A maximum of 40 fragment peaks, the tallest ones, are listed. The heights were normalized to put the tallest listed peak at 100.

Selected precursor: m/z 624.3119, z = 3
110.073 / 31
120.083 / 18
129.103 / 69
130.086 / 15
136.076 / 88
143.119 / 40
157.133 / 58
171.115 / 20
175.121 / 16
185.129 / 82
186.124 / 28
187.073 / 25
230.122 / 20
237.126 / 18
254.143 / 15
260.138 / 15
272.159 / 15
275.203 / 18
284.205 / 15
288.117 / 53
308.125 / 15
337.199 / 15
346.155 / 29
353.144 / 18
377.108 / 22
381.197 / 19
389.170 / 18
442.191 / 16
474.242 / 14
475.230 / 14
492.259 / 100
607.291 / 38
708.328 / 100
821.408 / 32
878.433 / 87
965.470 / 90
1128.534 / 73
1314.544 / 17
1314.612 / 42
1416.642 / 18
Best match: LAVATTGEYSGITDC(cam)GKK, firm
Precursor error: -0.2 ppm; Intensity explained: 76%; Cleavages seen: 10 of 17; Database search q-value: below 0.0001; Protein: Mitochondrial adenyl nucleotide antiporter SLC25A24 (LOC100344835, A0A5F9DSK9); Taxon: Oryctolagus cuniculus; Residues whose order the peaks leave open: L1-A2, V3-T6, G7-E8, C15-G16
Labelled peaks:
110.073 / 31 (?)
120.083 / 18 (?)
129.103 / 69 (y1-H2O)
130.086 / 15 (y1-NH3)
136.076 / 88 (Y immonium)
143.119 / 40 (?)
157.133 / 58 (a2)
171.115 / 20 (?)
175.121 / 16 (?)
185.129 / 82 (b2)
186.124 / 28 (int(GK))
187.073 / 25 (int(GE))
230.122 / 20 (?)
237.126 / 18 (?)
254.143 / 15 (?)
260.138 / 15 (?)
272.159 / 15 (int(VAT))
275.203 / 18 (y2)
284.205 / 15 (?)
288.117 / 53 (int(TGE))
308.125 / 15 (int(YSG))
337.199 / 15 (?)
346.155 / 29 (y6-NH3^2+)
353.144 / 18 (?)
377.108 / 22 (?)
381.197 / 19 (?)
389.170 / 18 (?)
442.191 / 16 (?)
474.242 / 14 (y9-H2O^2+)
475.230 / 14 (y4-NH3)
492.259 / 100 (y4)
607.291 / 38 (y5)
708.328 / 100 (y6)
821.408 / 32 (y7)
878.433 / 87 (y8)
965.470 / 90 (y9)
1128.534 / 73 (y10)
1314.544 / 17 (?)
1314.612 / 42 (y12)
1416.642 / 18 (?)

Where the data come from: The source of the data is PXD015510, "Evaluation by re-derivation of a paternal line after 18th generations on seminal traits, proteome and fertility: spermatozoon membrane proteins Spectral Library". Biological source: Oryctolagus cuniculus cuniculus. Conditions of this sample: strain: paternal line R; material: spermatozoa. Protein digestion was performed with trypsin. Instrument: TripleTOF 5600.